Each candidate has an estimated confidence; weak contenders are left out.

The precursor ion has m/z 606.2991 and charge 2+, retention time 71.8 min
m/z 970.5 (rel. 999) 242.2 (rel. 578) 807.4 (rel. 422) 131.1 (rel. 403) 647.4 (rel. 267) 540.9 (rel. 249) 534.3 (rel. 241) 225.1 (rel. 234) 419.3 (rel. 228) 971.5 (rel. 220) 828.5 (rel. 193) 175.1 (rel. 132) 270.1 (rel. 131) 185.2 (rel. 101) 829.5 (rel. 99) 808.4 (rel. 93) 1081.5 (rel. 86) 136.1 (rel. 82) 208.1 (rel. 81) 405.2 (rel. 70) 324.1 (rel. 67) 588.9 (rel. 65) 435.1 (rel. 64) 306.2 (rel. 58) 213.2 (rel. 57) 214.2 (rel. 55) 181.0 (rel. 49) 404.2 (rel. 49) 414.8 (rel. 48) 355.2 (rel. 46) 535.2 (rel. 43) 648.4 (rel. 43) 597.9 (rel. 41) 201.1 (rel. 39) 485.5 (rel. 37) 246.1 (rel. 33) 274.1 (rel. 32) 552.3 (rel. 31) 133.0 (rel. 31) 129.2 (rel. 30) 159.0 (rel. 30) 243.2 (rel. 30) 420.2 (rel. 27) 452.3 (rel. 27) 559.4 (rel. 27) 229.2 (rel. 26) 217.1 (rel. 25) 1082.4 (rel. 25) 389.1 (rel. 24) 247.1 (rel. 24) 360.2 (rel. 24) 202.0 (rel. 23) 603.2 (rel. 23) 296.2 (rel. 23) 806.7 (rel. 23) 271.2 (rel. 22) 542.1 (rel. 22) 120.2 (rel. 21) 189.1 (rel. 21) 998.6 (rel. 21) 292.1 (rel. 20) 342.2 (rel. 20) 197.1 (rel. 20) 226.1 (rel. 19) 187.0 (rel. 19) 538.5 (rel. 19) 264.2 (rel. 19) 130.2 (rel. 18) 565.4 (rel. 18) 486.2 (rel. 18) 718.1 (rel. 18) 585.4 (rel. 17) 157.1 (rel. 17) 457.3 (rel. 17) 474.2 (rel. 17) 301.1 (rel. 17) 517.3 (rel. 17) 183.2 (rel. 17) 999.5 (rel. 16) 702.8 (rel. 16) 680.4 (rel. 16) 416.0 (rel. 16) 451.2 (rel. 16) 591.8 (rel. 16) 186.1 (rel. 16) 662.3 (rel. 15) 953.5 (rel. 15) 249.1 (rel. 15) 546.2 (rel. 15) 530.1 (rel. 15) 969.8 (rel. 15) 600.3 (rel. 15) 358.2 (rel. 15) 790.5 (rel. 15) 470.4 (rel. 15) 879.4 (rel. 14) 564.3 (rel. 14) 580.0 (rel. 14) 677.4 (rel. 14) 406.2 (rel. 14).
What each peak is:
| m/z | ion |
|---|---|
| 136.1 | immonium Y |
| 175.1 | y1 |
| 225.1 | b2-NH3 |
| 242.2 | b2 |
| 306.2 | y2 |
| 404.2 | y6 2+ |
| 405.2 | b3 |
| 406.2 | b3 M+1 |
| 419.3 | y3 |
| 420.2 | y3 M+1 |
| 534.3 | y4 |
| 535.2 | y4 M+1 |
| 540.9 | y8-H2O 2+ |
| 647.4 | y5 |
| 648.4 | y5 M+1 |
| 807.4 | y6 |
| 808.4 | y6 M+1 |
| 970.5 | y7 |
| 971.5 | y7 M+1 |
| 1081.5 | y8-NH3 |
| 1082.4 | y8-NH3 M+1 |
Best match: LQYC(cam)IDLMR (confidence 99%)
Calculated monoisotopic mass: 1210.5839 Da
Error: -0.2 ppm
Share of listed intensity explained: 60%
Bonds covered: 7 of 8
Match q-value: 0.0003
Neutral mass: 1210.584 Da
Order taken from the database: L1-Q2

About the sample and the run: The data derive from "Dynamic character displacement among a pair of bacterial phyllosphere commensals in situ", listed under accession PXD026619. The study covers Rhizobium sp. Leaf68 and Sphingomonas sp. Leaf257. Enzyme used for proteolysis: trypsin. Mass spectrometer Orbitrap Fusion, fragmentation HCD. Fragment tolerance: 0.5 m/z.